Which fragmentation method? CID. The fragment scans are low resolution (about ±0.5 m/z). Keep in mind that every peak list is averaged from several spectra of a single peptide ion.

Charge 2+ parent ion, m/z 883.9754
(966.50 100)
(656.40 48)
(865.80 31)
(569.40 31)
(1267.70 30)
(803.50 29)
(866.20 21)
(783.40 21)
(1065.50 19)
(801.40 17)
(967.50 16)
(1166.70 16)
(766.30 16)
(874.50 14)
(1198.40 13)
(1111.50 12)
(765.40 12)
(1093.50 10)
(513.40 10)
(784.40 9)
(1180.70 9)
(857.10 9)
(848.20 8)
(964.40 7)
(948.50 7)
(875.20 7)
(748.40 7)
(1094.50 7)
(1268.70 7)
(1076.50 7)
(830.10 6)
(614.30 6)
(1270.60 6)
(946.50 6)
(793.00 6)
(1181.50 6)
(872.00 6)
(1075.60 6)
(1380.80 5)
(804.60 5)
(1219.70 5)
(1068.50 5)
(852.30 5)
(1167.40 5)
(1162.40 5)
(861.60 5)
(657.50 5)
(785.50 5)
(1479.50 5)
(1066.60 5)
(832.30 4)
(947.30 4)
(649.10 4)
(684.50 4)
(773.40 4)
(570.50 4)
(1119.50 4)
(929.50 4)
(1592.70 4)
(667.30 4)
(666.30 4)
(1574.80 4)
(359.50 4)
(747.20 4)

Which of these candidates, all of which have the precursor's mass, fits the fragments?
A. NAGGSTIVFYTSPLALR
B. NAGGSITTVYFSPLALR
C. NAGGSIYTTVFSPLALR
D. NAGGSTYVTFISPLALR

The peptide is NAGGSITTVYFSPLALR (B). The b and y ions that match come to 9 for A, 15 for B, 12 for C and 8 for D.

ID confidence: almost certain
Peaks accounted for: y5 (569.40), y6 (656.40), y7 (803.50), y8 (966.50), y9 (1065.50), y10 (1166.70), y11 (1267.70), y12 (1380.80), b9 (801.40), b10 (964.40), b11 (1111.50), b16 (1592.70), y8-18 (948.50), b9-18 (783.40), b10-18 (946.50), b11-18 (1093.50), b12-18 (1180.70), b16-18 (1574.80), a9 (773.40), y5 iso1 (570.50), y6 iso1 (657.50), y7 iso1 (804.60), y8 iso1 (967.50), y9 iso1 (1066.60), y11 iso1 (1268.70)